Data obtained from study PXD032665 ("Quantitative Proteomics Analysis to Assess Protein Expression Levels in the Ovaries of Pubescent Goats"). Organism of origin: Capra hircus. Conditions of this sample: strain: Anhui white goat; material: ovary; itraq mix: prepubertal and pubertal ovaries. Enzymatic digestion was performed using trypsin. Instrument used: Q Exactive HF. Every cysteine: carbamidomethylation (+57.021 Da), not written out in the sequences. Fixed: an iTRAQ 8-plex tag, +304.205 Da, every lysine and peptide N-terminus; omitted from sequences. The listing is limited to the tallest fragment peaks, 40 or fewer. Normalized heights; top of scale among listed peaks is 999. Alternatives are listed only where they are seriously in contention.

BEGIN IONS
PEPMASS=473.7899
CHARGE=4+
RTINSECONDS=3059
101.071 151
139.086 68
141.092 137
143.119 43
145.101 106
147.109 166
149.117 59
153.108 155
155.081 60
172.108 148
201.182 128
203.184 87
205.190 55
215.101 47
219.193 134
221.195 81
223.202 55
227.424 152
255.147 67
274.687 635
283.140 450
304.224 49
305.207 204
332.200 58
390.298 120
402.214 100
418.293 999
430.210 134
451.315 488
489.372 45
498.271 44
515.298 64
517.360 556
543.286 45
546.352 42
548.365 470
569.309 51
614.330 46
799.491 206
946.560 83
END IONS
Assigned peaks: {"451.315": "y1 +K", "548.365": "y2 +P", "274.687": "y2^2", "332.200": "y3^2 +D", "418.293": "b1 +I", "517.360": "b2 +V", "799.491": "b5 +PGQ", "946.560": "b6 +F", "390.298": "a1", "155.081": "int PG", "215.101": "int VD", "283.140": "int PGQ", "543.286": "int PGQFL", "101.071": "imm Q"}
Candidate: IVPGQFLAVDPK
Match probability: 0.99
Close rivals: none
PTMs: only the fixed ones
Precursor error: -4.6 ppm
Bond coverage: 7 of 11
Neutral mass: 1891.130 Da